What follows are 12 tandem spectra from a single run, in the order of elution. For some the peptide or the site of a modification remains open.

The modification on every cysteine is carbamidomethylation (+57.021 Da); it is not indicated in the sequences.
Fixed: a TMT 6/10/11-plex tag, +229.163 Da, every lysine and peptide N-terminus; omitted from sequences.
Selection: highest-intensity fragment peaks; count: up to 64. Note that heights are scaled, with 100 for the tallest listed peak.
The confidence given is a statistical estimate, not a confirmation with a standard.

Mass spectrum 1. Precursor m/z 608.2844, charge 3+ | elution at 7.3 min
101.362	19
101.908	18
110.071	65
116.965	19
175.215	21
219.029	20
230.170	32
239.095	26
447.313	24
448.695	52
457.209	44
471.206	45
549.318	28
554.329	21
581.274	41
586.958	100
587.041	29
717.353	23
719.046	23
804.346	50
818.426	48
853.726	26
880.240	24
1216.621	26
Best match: NEGCNHM[Oxidation]QCAK
Confidence: fairly high
Not ruled out: -
Monoisotopic mass: 1821.8326 Da
Bonds covered: 3 of 10
Protein's organism: Gallus gallus
Observed mass: 1821.831 Da
Assignments:
447.313: y2
804.346: b5
471.206: b6 2+
110.071: Imm-H
230.170: whole tag

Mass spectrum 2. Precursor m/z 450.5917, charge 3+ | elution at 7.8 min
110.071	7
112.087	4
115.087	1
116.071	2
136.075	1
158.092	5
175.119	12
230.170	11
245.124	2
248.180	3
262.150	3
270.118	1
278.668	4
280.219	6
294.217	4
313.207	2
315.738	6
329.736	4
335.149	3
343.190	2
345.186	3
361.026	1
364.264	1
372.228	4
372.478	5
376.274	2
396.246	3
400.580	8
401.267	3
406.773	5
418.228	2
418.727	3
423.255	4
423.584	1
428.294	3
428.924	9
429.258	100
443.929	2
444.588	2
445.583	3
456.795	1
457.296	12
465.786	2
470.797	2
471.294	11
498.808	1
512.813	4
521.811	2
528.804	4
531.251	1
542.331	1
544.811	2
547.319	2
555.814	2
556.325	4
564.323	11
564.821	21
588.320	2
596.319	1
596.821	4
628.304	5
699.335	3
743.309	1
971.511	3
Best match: KAPGEM[Oxidation]SR
Confidence: fairly high
Not ruled out: -
Monoisotopic mass: 1348.7539 Da
Bonds covered: 6 of 7
Protein's organism: Gallus gallus
Observed mass: 1348.753 Da
Assignments:
175.119: y1
262.150: y2
294.217: b1 2+
329.736: b2 2+
406.773: b4 2+
471.294: b5 2+
544.811: b6 2+
158.092: y1-NH3
245.124: y2-NH3
345.186: y3-CH4SO
531.251: y5-CH4SO
628.304: y6-CH4SO
429.258: p-CH4SO 3+
444.588: p-H2O 3+
112.087: Imm-R-NH3
230.170: whole tag

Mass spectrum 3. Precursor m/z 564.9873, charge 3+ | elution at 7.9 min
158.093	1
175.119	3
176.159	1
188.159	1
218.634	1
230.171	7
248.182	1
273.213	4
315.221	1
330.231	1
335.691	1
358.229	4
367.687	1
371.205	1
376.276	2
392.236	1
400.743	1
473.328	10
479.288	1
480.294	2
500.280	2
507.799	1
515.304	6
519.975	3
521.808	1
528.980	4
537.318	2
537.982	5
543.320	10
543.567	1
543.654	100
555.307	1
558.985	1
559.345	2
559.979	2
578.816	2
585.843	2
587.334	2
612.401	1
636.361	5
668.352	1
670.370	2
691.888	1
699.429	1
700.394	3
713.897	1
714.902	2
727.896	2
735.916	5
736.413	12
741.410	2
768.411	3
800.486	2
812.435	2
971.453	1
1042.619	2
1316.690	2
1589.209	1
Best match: QTQM[Oxidation]AATSRPK
Confidence: fairly high
Not ruled out: -
Monoisotopic mass: 1691.9394 Da
Bonds covered: 6 of 10
Protein's organism: Gallus gallus
Observed mass: 1691.940 Da
Assignments:
376.276: y1
473.328: y2
315.221: y3 2+
480.294: y7 2+
358.229: b1
587.334: b3
612.401: y3-NH3
699.429: y4-NH3
800.486: y5-NH3
400.743: y5-NH3 2+
1042.619: y8-CH4SO
670.370: b4-CH4SO
741.410: b5-CH4SO
330.231: a1
559.345: a3
543.654: p-CH4SO 3+
558.985: p-H2O 3+
230.171: whole tag

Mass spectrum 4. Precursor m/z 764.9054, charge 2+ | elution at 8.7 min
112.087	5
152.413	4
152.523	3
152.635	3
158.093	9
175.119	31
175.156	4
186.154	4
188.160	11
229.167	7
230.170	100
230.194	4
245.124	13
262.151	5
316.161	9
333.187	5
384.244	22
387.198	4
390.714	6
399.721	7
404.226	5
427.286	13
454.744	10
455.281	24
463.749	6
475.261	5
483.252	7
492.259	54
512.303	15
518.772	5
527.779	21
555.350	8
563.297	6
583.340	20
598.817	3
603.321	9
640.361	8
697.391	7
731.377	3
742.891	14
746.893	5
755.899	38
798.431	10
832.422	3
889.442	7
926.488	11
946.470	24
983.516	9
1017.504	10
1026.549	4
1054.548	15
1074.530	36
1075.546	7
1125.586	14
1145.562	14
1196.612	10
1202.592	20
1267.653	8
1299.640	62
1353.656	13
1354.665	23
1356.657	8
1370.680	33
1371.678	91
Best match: PGAGAGGTQGAAAASR
Confidence: fairly high
Not ruled out: -
Monoisotopic mass: 1527.7957 Da
Bonds covered: 15 of 15
Observed mass: 1527.796 Da
Assignments:
175.119: y1
262.151: y2
333.187: y3
404.226: y4
475.261: y5
603.321: y7
731.377: y8
832.422: y9
889.442: y10
946.470: y11
1017.504: y12
1074.530: y13
1145.562: y14
1202.592: y15
384.244: b2
455.281: b3
512.303: b4
583.340: b5
640.361: b6
697.391: b7
798.431: b8
926.488: b9
983.516: b10
1054.548: b11
1125.586: b12
1196.612: b13
1267.653: b14
158.093: y1-NH3
245.124: y2-NH3
316.161: y3-NH3
387.198: y4-NH3
427.286: a3
1026.549: a11
755.899: p-H2O 2+
112.087: Imm-R-NH3
230.170: whole tag

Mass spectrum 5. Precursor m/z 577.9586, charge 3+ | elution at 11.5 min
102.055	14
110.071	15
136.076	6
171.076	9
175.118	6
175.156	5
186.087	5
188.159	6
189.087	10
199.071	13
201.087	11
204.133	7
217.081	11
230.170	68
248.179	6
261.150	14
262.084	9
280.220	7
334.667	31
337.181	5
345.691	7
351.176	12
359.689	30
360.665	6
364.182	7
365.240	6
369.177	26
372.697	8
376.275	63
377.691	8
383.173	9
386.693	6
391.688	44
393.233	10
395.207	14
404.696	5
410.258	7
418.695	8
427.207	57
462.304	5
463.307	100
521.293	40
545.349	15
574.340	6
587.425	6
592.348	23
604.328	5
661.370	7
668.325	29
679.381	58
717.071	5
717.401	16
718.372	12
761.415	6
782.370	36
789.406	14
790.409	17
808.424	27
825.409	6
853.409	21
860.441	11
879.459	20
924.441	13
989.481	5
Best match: YQM[Oxidation]NAAESESK
Confidence: high
Not ruled out: -
Monoisotopic mass: 1730.8551 Da
Bonds covered: 10 of 10
Protein's organism: Gallus gallus
Observed mass: 1730.854 Da
Assignments:
376.275: y1
463.307: y2
592.348: y3
679.381: y4
808.424: y5
879.459: y6
393.233: b1
521.293: b2
668.325: b3
782.370: b4
853.409: b5
924.441: b6
574.340: y3-H2O
661.370: y4-H2O
790.409: y5-H2O
604.328: b3-CH4SO
718.372: b4-CH4SO
789.406: b5-CH4SO
860.441: b6-CH4SO
989.481: b7-CH4SO
365.240: a1
825.409: a5
186.087: internal NA
189.087: internal ES-CO
199.071: internal ES-H2O
201.087: internal AE
217.081: internal ES
262.084: internal M[Oxidation]N
102.055: Imm-E
136.076: Imm-Y
230.170: whole tag

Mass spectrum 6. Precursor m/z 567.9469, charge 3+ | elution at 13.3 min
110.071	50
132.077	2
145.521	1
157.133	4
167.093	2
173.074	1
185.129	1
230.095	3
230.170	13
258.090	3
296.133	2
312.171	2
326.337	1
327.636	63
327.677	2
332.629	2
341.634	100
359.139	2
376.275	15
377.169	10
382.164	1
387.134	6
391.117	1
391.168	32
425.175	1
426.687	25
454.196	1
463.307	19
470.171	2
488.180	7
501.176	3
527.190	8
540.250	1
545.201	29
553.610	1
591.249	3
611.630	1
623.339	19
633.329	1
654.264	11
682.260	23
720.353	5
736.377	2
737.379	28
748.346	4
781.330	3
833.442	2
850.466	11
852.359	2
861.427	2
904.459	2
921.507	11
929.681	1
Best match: CFTVLACSFPDR
Confidence: medium
Not ruled out: -
Observed mass: 1700.819 Da
Assignments:
781.330: y6
391.168: y6 2+
852.359: y7
426.687: y7 2+
737.379: b4
850.466: b5
921.507: b6
382.164: y6-H2O 2+
230.170: whole tag

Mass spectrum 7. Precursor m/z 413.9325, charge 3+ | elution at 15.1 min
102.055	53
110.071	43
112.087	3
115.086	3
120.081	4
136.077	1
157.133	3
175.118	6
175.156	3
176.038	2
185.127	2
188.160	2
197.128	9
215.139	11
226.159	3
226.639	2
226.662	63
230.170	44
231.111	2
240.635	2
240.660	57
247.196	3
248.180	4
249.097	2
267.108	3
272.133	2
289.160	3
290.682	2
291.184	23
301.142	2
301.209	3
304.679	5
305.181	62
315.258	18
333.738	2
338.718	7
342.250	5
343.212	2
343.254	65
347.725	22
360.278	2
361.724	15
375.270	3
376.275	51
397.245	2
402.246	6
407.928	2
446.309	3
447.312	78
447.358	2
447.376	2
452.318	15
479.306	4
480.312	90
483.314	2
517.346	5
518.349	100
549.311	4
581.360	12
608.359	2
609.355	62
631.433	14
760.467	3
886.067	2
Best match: LHEIAAK
Confidence: high
Not ruled out: -
Monoisotopic mass: 1238.7753 Da
Bonds covered: 6 of 6
Protein's organism: Gallus gallus
Observed mass: 1238.776 Da
Assignments:
376.275: y1
447.312: y2
518.349: y3
631.433: y4
343.254: b1
480.312: b2
240.660: b2 2+
609.355: b3
305.181: b3 2+
361.724: b4 2+
397.245: b5 2+
315.258: a1
452.318: a2
581.360: a3
407.928: p-H2O 3+
157.133: internal IA-CO
185.127: internal IA
249.097: internal HE-H2O
267.108: internal HE
102.055: Imm-E
110.071: Imm-H
230.170: whole tag

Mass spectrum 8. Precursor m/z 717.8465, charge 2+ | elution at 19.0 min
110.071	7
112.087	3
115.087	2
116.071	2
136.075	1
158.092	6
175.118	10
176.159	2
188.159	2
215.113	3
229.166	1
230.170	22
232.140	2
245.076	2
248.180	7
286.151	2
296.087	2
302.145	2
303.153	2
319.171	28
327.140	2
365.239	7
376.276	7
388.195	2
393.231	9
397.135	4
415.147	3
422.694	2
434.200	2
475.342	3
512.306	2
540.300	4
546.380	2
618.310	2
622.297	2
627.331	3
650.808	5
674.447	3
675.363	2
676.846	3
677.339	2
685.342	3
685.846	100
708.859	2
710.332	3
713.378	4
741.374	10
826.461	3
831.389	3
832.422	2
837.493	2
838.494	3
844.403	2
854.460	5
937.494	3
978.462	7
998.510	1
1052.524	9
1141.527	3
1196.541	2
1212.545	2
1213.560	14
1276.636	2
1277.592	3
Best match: YFSNLM[Oxidation]DSGR
Confidence: high
Not ruled out: -
Monoisotopic mass: 1433.6812 Da
Bonds covered: 9 of 9
Protein's organism: Gallus gallus
Observed mass: 1433.678 Da
Assignments:
175.118: y1
232.140: y2
319.171: y3
434.200: y4
393.231: b1
540.300: b2
627.331: b3
741.374: b4
854.460: b5
158.092: y1-NH3
215.113: y2-NH3
302.145: y3-NH3
831.389: y8-CH4SO
978.462: y9-CH4SO
937.494: b6-CH4SO
1052.524: b7-CH4SO
365.239: a1
512.306: a2
713.378: a4
826.461: a5
685.846: p-CH4SO 2+
112.087: Imm-R-NH3
136.075: Imm-Y
230.170: whole tag

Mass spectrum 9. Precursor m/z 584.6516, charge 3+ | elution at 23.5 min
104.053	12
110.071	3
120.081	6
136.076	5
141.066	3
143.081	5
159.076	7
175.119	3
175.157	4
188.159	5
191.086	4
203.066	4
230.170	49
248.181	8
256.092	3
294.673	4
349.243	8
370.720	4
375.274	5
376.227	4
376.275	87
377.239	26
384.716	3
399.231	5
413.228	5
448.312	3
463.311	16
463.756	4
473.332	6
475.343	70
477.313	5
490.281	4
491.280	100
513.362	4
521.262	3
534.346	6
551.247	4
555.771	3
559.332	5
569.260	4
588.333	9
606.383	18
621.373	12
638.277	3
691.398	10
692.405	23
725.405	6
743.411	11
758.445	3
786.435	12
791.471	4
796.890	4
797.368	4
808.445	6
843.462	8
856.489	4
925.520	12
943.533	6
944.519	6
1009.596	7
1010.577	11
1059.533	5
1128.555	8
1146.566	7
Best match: FNPPTGTDSMVK
Confidence: high
Not ruled out: -
Monoisotopic mass: 1750.9330 Da
Bonds covered: 10 of 11
Protein's organism: Gallus gallus
Observed mass: 1750.933 Da
Assignments:
376.275: y1
475.343: y2
606.383: y3
808.445: y5
377.239: b1
491.280: b2
588.333: b3
786.435: b5
843.462: b6
944.519: b7
1059.533: b8
1146.566: b9
1128.555: b9-H2O
349.243: a1
758.445: a5
141.066: internal TG-H2O
159.076: internal TG
203.066: internal DS
569.260: internal PPTGTD
104.053: Imm-M
120.081: Imm-F
230.170: whole tag

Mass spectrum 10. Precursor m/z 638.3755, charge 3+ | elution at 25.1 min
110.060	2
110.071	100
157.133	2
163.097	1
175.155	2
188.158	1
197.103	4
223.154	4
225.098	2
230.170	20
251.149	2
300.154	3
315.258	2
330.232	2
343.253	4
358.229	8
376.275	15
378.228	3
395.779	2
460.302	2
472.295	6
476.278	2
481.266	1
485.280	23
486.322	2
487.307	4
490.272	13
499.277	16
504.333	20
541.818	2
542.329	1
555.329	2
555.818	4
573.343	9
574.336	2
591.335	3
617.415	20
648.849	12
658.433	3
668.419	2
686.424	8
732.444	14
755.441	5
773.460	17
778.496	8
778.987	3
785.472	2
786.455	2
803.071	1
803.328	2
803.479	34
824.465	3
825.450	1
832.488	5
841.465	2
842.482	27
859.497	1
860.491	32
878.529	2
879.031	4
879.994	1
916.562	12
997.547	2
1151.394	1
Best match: IETLSSHIADIQK
Confidence: high
Not ruled out: -
Monoisotopic mass: 1912.1035 Da
Bonds covered: 12 of 12
Protein's organism: Gallus gallus
Observed mass: 1912.105 Da
Assignments:
376.275: y1
504.333: y2
617.415: y3
732.444: y4
803.479: y5
916.562: y6
343.253: b1
472.295: b2
573.343: b3
686.424: b4
773.460: b5
860.491: b6
997.547: b7
499.277: b7 2+
555.818: b8 2+
591.335: b9 2+
648.849: b10 2+
486.322: y2-H2O
487.307: y2-NH3
785.472: y5-H2O
786.455: y5-NH3
555.329: b3-H2O
668.419: b4-H2O
755.441: b5-H2O
842.482: b6-H2O
490.272: b7-H2O 2+
315.258: a1
658.433: a4
832.488: a6
197.103: internal SH-CO
223.154: internal HI-CO
225.098: internal SH
251.149: internal HI
300.154: internal IAD
110.071: Imm-H
230.170: whole tag

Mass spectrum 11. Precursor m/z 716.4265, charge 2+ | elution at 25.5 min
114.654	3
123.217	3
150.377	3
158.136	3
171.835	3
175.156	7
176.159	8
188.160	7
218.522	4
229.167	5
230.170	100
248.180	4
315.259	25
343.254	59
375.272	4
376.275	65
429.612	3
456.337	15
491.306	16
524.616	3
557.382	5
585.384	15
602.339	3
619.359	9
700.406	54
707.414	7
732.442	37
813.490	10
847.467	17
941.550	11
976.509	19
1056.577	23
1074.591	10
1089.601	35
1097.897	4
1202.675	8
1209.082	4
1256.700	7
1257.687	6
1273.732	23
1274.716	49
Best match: IIEDLQDK
Confidence: high
Not ruled out: -
Monoisotopic mass: 1430.8386 Da
Bonds covered: 7 of 7
Observed mass: 1430.838 Da
Assignments:
376.275: y1
491.306: y2
619.359: y3
732.442: y4
847.467: y5
976.509: y6
1089.601: y7
343.254: b1
456.337: b2
585.384: b3
700.406: b4
813.490: b5
941.550: b6
1056.577: b7
602.339: y3-NH3
315.259: a1
557.382: a3
707.414: p-H2O 2+
230.170: whole tag

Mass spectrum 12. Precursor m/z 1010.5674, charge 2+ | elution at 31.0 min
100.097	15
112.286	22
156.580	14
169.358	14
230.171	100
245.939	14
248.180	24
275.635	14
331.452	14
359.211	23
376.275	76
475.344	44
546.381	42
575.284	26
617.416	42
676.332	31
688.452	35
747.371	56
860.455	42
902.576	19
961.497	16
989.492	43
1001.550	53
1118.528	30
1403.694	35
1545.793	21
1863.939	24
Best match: ESETALEETLAAAVK
Confidence: high
Not ruled out: -
Monoisotopic mass: 2019.1141 Da
Bonds covered: 12 of 14
Protein's organism: Gallus gallus
Observed mass: 2019.120 Da
Assignments:
376.275: y1
475.344: y2
546.381: y3
617.416: y4
688.452: y5
902.576: y7
359.211: b1
575.284: b3
676.332: b4
747.371: b5
860.455: b6
989.492: b7
1118.528: b8
1403.694: b11
1545.793: b13
961.497: a7
1001.550: p-H2O 2+
230.171: whole tag

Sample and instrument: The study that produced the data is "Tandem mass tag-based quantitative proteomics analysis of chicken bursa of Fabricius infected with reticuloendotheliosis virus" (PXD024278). Origin (species): Gallus gallus. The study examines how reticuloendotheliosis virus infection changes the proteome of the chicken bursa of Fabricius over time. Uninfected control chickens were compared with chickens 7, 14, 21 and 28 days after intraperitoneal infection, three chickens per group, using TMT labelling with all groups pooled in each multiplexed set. Sample conditions: strain: specific-pathogen-free chicken; material: bursa of Fabricius; fraction: 5. Peptides were generated by digestion with trypsin. Fragmentation was carried out by HCD, with Q Exactive Plus as the instrument.